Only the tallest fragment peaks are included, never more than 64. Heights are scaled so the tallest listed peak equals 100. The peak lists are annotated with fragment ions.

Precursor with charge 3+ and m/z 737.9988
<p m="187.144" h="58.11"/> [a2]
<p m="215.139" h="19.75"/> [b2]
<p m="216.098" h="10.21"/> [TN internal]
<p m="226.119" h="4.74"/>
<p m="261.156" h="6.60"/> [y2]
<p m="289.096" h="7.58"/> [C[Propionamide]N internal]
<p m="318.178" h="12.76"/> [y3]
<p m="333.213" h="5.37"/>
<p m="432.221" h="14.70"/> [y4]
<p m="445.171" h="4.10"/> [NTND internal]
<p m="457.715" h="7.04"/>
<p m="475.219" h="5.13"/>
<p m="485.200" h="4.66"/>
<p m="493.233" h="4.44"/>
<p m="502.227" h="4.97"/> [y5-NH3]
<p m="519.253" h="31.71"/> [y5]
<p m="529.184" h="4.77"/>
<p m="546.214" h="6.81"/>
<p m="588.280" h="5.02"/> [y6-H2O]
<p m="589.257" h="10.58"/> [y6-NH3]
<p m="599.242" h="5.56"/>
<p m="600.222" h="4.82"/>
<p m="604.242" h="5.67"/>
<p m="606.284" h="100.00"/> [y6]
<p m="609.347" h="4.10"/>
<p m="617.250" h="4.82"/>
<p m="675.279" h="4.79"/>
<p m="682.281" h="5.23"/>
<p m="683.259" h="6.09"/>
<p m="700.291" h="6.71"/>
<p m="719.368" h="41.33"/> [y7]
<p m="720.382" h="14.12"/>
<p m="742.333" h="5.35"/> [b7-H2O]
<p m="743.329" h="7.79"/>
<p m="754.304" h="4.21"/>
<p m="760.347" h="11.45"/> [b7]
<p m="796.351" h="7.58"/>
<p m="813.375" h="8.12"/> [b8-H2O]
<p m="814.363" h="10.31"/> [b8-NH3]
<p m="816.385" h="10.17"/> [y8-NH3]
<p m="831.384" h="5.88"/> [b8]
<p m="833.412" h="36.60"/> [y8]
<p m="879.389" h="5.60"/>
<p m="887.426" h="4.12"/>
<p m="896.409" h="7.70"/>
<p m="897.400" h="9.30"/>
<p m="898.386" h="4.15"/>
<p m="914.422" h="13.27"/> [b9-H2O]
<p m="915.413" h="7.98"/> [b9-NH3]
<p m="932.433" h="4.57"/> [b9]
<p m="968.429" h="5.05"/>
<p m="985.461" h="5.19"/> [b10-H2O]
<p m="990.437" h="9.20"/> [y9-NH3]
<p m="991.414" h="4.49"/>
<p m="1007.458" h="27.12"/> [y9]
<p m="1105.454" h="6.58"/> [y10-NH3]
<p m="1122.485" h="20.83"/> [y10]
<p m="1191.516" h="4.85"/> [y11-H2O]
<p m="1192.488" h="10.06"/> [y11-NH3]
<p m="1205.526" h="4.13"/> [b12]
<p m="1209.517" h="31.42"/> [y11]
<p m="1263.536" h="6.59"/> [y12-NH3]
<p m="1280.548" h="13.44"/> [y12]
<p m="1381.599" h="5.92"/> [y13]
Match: TLTNTNDATASDC[Propionamide]NLSSNGNK
Confidence: fairly confident, 90%
Other contenders: none found
Mods: propionamide on C13 | Formula: C85H142N28O39S | Monoisotopic mass: 2210.9710 Da | Precursor error: +1.6 ppm | Explained intensity: 78% | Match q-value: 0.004 | Protein's organism: Segatella baroniae | Neutral mass: 2210.975 Da | Residues whose order the peaks leave open: T1-L2, T3-D7, N20-K21

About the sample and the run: Sampled organism(s): Segatella baroniae B14. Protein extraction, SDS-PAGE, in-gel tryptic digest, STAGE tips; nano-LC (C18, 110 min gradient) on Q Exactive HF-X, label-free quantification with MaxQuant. Sample details: strain: B14; material: cells; medium: M2-B. The digestion used trypsin. Fragmented by HCD.